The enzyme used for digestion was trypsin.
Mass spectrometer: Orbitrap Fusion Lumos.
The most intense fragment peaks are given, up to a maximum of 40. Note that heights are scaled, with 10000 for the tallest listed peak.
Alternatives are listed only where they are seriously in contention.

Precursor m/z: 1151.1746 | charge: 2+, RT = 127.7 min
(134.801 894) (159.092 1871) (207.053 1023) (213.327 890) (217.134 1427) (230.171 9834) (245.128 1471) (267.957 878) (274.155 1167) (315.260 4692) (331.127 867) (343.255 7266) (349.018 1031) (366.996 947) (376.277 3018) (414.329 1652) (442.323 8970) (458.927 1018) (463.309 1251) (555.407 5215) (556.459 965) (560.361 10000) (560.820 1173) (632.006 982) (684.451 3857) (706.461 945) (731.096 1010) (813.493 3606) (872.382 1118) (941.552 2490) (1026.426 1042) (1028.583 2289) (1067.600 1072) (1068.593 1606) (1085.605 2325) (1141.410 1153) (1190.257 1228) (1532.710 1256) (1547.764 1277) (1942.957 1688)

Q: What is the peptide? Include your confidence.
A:
1) [TMT6plex]-LVIEEQSGPFIWIPSK[TMT6plex]	99%

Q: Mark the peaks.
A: 159.09 is imm. W, 217.13 is int. PF-CO, 230.17 is intact tag, 245.13 is int. PF, 315.26 is a_1, 343.26 is b_1, 376.28 is y_1, 414.33 is a_2, 442.32 is b_2, 463.31 is y_2, 555.41 is b_3, 560.36 is y_3, 684.45 is b_4, 813.49 is b_5, 941.55 is b_6, 1028.58 is b_7, 1067.60 is b_8-H2O, 1085.61 is b_8